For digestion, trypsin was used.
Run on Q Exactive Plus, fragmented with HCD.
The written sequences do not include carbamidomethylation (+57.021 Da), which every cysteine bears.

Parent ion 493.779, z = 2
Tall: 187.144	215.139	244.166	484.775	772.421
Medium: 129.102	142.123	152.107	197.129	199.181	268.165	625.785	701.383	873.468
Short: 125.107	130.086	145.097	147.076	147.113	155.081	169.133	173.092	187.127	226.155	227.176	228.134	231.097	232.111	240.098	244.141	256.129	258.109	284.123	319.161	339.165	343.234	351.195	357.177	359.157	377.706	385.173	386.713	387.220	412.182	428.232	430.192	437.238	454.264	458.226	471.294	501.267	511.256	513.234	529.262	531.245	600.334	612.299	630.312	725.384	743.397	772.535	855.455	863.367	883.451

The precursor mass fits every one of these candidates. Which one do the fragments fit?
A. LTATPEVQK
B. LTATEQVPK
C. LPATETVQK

Answer B: LTATEQVPK. Count of matched b and y ions: 10 for A, 14 for B and 3 for C.

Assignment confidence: 99%
Marked peaks: y(1) at 147.113, y(2) at 244.166, y(3) at 343.234, y(4) at 471.294, y(5) at 600.334, y(6) at 701.383, y(6)^2 at 351.195, y(7) at 772.421, y(7)^2 at 386.713, y(8) at 873.468, y(8)^2 at 437.238, b(2) at 215.139, b(4) at 387.220, b(7) at 743.397, y(1)-H2O at 129.102, y(1)-NH3 at 130.086, y(2)-H2O at 226.155, y(4)-NH3 at 454.264, y(7)-H2O^2 at 377.706, y(8)-H2O at 855.455, y(8)-H2O^2 at 428.232, b(2)-H2O at 197.129, b(3)-H2O at 268.165, b(7)-H2O at 725.384, a(2) at 187.144, prec-H2O^2 at 484.775, int TA-CO at 145.097, int TA-H2O at 155.081, int TA at 173.092, int QV at 228.134, int TE at 231.097, int EQ-H2O at 240.098, int EQ at 258.109, int EQV-H2O at 339.165, int EQV at 357.177, int TEQ at 359.157, int ATEQ at 430.192, int TEQV at 458.226